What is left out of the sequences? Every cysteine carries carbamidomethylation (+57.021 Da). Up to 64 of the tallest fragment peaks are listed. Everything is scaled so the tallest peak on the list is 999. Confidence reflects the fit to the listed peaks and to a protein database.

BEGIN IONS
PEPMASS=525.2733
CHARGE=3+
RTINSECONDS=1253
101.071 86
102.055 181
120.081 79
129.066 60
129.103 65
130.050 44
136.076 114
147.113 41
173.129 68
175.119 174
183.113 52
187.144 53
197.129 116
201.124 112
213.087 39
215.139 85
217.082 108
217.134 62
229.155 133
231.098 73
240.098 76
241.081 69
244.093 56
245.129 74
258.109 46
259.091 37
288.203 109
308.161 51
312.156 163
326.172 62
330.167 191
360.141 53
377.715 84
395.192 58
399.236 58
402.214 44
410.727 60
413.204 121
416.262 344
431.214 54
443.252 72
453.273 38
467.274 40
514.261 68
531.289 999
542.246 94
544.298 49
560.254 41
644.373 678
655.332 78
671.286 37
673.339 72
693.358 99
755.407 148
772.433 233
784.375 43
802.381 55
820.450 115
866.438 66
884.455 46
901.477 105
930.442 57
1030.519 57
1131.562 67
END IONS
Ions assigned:
y1	175.119
y2	288.203
y3	416.262
y4	531.289
y5	644.373
y6	772.433
y7	901.477
y8	1030.519
y9	1131.562
b2	201.124
b3	330.167
b4	443.252
b5	544.298
b6	673.339
b7	802.381
b8	930.442
y3-NH3	399.236
y4-NH3	514.261
y6-NH3	755.407
y6-H2O^2+	377.715
y7-NH3	884.455
b2-H2O	183.113
b3-H2O	312.156
b6-H2O	655.332
b7-H2O	784.375
a2	173.129
int(LT-CO)	187.144
int(LT-H2O)	197.129
int(TE-H2O)	213.087
int(LT)	215.139
int(SE)	217.082
int(TE)	231.098
int(EQ-H2O)	240.098
int(EE-H2O)	241.081
int(DQ)	244.093
int(EQ)	258.109
int(EE)	259.091
int(TEE)	360.141
int(SELT)	431.214
imm Q	101.071
imm E	102.055
Proposed peptide: ISELTEEQIDQLR
Probability correct: 99%
Backbone bonds with an ion: 11 of 12; Species: Vibrio cholerae; Stretches of unproven order: I1-S2

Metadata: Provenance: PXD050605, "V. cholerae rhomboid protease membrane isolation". Material from Vibrio cholerae O1 biovar El Tor str. N16961 was analysed. Experimental condition: strain: N16961; material: membrane fraction; fraction: gel band 10. Protease: trypsin. The peptides were measured on Orbitrap Fusion Lumos.